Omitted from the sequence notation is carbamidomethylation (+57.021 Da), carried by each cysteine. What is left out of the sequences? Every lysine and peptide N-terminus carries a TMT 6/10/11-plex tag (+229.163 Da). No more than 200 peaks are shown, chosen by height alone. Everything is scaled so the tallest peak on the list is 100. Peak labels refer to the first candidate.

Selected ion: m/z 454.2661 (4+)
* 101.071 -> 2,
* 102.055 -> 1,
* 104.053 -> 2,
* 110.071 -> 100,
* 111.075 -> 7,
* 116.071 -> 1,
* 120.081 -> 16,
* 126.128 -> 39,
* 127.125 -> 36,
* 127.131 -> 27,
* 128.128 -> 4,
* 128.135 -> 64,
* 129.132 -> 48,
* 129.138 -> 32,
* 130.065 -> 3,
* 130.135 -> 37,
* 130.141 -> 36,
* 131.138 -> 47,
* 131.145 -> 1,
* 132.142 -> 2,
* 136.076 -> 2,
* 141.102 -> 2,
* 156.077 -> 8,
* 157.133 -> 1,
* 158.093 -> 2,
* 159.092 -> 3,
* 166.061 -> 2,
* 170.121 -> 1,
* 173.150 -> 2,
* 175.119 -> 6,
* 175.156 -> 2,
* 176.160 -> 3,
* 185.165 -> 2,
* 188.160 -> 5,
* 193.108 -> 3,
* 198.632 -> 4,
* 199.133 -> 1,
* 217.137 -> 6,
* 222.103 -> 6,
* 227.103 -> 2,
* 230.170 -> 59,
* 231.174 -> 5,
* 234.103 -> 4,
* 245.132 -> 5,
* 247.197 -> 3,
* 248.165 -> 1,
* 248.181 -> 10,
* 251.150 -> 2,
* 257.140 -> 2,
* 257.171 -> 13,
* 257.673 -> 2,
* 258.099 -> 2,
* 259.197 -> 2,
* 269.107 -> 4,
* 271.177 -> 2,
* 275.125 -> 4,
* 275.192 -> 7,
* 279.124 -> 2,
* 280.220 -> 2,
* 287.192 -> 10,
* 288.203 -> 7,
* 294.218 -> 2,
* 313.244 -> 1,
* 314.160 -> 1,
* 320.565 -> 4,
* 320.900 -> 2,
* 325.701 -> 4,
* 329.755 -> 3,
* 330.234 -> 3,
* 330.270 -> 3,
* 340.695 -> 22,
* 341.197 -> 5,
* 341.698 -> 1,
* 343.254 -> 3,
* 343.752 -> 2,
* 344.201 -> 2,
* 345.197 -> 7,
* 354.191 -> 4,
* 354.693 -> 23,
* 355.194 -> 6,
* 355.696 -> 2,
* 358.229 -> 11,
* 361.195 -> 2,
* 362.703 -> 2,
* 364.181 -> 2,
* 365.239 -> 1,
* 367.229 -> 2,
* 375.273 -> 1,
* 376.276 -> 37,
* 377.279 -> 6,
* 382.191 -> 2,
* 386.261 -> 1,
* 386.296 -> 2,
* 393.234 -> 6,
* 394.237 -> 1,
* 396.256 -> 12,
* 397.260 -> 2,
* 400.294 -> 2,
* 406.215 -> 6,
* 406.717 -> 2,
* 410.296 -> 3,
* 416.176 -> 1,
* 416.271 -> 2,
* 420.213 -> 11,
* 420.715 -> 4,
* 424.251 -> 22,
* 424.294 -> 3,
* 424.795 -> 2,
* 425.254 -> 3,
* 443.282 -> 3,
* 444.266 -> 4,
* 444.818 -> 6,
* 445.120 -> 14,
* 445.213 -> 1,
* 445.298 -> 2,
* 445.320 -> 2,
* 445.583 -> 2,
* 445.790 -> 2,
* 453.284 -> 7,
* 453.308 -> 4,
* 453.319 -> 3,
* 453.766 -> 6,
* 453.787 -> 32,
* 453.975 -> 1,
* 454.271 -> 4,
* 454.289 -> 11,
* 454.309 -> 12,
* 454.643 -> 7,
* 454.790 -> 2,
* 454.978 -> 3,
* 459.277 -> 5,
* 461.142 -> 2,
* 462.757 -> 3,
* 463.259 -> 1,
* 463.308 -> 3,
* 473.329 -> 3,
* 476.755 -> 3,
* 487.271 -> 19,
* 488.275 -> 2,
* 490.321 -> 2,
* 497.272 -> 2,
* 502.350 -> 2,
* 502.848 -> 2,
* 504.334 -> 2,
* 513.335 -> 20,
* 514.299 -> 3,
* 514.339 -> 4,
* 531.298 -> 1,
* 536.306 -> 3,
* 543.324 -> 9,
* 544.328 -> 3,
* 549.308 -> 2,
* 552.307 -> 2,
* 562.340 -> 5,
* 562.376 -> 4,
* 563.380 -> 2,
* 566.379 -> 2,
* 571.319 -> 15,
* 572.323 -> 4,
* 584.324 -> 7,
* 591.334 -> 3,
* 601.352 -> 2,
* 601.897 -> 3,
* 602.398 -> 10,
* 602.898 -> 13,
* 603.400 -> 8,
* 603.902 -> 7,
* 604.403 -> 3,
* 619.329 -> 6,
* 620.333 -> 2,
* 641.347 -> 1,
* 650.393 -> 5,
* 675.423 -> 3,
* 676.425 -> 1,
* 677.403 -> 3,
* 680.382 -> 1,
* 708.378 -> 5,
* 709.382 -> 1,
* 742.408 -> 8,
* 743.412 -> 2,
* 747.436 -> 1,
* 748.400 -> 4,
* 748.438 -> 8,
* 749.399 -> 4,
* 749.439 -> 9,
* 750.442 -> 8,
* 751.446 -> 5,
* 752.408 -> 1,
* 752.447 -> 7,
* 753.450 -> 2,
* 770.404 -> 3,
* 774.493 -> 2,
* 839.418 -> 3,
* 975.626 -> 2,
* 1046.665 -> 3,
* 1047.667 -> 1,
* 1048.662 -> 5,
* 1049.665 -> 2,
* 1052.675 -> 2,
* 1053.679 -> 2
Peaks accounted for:
376.276: y1 +K
513.335: y2 +H
257.171: y2^2
650.393: y3 +H
325.701: y3^2
975.626: y6 +IVI
287.192: b1 +G
424.251: b2 +H
571.319: b3 +F
708.378: b4 +H
354.693: b4^2
839.418: b5 +M
420.213: b5^2
476.755: b6^2 +I
259.197: a1
396.256: a2
543.324: a3
680.382: a4
217.137: internal MI-28
245.132: internal MI
251.150: internal IH
269.107: internal HM
275.125: internal HH
344.201: internal MIV
382.191: internal HMI
416.176: internal FHM
104.053: imm. M
110.071: imm. H
120.081: imm. F
230.170: intact tag
126.128: reporter ion
127.125: reporter ion
127.131: reporter ion
128.128: reporter ion
128.135: reporter ion
129.132: reporter ion
129.138: reporter ion
130.135: reporter ion
130.141: reporter ion
131.138: reporter ion
131.145: reporter ion
111.075: imm. H+i
132.142: reporter ion+i
231.174: intact tag+i
257.673: y2^2+i
355.194: b4^2+i
355.696: b4^2+2i
377.279: y1+i
397.260: a2+i
420.715: b5^2+i
425.254: b2+i
514.339: y2+i
544.328: a3+i
572.323: b3+i
709.382: b4+i
Peptide: GHFHMIVIHHK
How sure: secure, 99%
Formula: C79[13C]8H134N22[15N]2O16S
Theoretical neutral mass: 1813.0339 Da
Mass error: +0.7 ppm
Bond coverage: 9 of 10
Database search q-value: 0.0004
From protein: Semenogelin-2 (SEMG2, Q02383)
Protein positions: 121-131
Taxon: Homo sapiens
Order not fixed by the main ion series: V7-I8

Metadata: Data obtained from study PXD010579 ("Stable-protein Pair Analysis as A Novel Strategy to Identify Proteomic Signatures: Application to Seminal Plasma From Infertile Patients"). Sample organism: Homo sapiens. Cell-free seminal plasma; reduction with TCEP, alkylation with IAA, acetone precipitation, trypsin digestion; TMT 10-plex labelling, C18 clean-up; nano-LC C18 320 min gradient on LTQ-Orbitrap Velos, positive mode, top-50 HCD MS2. Experimental condition: material: seminal plasma. Digestion of the proteins employed trypsin. The instrument was LTQ Orbitrap Velos, and the fragmentation method was HCD.